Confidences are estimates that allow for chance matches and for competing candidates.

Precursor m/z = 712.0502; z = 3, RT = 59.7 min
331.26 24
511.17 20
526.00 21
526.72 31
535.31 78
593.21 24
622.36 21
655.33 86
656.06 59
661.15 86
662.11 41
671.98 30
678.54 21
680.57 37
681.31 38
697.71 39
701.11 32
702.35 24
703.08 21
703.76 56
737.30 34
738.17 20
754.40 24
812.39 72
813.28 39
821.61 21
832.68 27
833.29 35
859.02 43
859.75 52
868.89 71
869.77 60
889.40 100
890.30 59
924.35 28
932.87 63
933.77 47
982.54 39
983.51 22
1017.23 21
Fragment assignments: [(661.15, "y5"), (331.26, "y5^2"), (697.71, "y12^2"), (812.39, "y14^2"), (868.89, "y15^2"), (932.87, "y16^2"), (622.36, "y16^3"), (982.54, "y17^2"), (511.17, "b5"), (681.31, "b13^2"), (737.30, "b14^2"), (671.98, "b13-H2O^2"), (662.11, "y5 M+1")]
Candidates, best first:
* VAVQLNDTHPTLAIPELM(ox)R	fairly confident
Modifications: oxidation on M18
Molecular formula: C93H156N26O29S
Mass error: +1.7 ppm
Explained intensity: 35%
Neutral mass: 2133.129 Da

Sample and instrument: Peptides were generated by digestion with trypsin. Which fragmentation method? CID. The fragment scans are low resolution (about ±0.5 m/z).